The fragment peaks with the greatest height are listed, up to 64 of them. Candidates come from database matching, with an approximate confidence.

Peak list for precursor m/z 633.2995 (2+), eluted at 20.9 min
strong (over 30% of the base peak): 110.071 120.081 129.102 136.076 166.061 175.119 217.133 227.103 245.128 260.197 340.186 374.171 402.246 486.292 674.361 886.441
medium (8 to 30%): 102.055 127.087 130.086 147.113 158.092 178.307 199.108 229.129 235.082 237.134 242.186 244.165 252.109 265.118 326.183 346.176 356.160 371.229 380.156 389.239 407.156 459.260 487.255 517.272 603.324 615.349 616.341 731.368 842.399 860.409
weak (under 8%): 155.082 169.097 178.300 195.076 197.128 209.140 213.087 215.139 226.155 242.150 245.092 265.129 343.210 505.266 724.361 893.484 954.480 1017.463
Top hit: (fo)-HVDPDAPYPAR
Probability correct: 0.90
Mods: formylation on the N-terminus
Chemical formula: C56H80N16O18
Mass error: +0.6 ppm
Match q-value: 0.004
From protein: Gelsolin-like domain-containing protein (O3P69_013724, A0AAW0SQ84)
Residues: 173-183
Residues whose order the peaks leave open: P4-D5, P7-Y8, P9-A10
Assigned peaks: 110.071 H immonium | 136.076 Y immonium | 158.092 y1-NH3 | 166.061 b1 | 175.119 y1 | 229.129 y2-NH3 | 237.134 a2 | 265.129 b2 | 326.183 y3-NH3 | 343.210 y3 | 380.156 b3 | 603.324 y5 | 674.361 y6 | 886.441 y8

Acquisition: The analysed material came from Scylla paramamosain. Label-free proteomics of mud crab gills to study responses to low (5 ppt) and high (33 ppt) salinity compared with 25 ppt control, after 6 hours and 10 days of exposure. Three individuals per group were sampled. For digestion, trypsin was used. Spectra were acquired by HCD fragmentation; the instrument was Orbitrap Fusion Lumos.